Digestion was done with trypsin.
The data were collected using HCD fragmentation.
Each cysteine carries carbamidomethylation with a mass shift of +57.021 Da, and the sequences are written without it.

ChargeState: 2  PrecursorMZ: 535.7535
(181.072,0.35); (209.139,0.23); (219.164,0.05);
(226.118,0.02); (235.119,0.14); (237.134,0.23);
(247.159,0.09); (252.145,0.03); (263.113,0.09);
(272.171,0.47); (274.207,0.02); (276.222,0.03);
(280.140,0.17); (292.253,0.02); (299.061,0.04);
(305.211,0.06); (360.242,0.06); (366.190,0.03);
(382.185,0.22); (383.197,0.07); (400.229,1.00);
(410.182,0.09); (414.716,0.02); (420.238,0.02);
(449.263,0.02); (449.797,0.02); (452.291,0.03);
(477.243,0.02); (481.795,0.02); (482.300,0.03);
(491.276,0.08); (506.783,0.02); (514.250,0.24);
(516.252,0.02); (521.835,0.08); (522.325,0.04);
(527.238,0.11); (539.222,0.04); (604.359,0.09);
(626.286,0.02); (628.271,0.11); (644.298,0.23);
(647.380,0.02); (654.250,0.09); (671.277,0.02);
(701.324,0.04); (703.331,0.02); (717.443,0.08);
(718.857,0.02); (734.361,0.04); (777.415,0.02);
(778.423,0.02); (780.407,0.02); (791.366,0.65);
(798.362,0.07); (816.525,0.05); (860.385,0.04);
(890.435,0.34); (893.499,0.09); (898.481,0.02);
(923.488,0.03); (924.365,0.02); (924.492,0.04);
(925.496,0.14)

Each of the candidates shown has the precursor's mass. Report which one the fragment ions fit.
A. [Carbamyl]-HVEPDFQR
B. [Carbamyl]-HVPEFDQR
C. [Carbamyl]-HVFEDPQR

Option C: [Carbamyl]-HVFEDPQR.

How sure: 95%
Annotated peaks: 400.229 = y3 +PQR; 644.298 = y5 +ED; 791.366 = y6 +F; 890.435 = y7 +V; 181.072 = b1 +[Carbamyl]-H; 280.140 = b2 +V; 671.277 = b5 +FED; 626.286 = y5-H2O; 252.145 = a2; 527.238 = precursor-NH3++; 226.118 = PQ internal